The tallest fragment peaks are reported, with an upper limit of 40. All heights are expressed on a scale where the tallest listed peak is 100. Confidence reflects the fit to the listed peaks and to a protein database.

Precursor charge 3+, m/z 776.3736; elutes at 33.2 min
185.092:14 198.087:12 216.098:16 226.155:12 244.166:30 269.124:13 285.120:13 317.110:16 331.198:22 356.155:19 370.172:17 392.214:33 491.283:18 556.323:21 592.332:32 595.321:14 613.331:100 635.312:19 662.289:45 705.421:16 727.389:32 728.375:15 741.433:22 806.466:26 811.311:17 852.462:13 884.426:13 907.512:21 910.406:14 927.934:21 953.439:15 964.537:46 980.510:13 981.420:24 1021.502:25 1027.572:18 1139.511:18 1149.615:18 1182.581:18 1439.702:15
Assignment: ASQSVSNDVAWYQQKPGQSPK and a sodium ion in place of a proton (+21.982 Da), position not fixed by the fragments, about even
Measured neutral mass: 2326.099 Da
Fragment annotation:
* 244.166 = y2+
* 331.198 = y3+
* 613.331 = y6+
* 741.433 = y7+
* 884.426 = y15++
* 927.934 = y16++
* 811.311 = b8+
* 910.406 = b9+
* 981.420 = b10+
* 226.155 = y2-H2O+
* 595.321 = y6-H2O+
* 852.462 = y8-NH3+
* 980.510 = y9-NH3+
* 269.124 = b3-H2O+
* 356.155 = b4-H2O+
* 370.172 = PGQS internal

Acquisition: Protease used: trypsin. The spectra come from Q Exactive, and fragmentation was by HCD.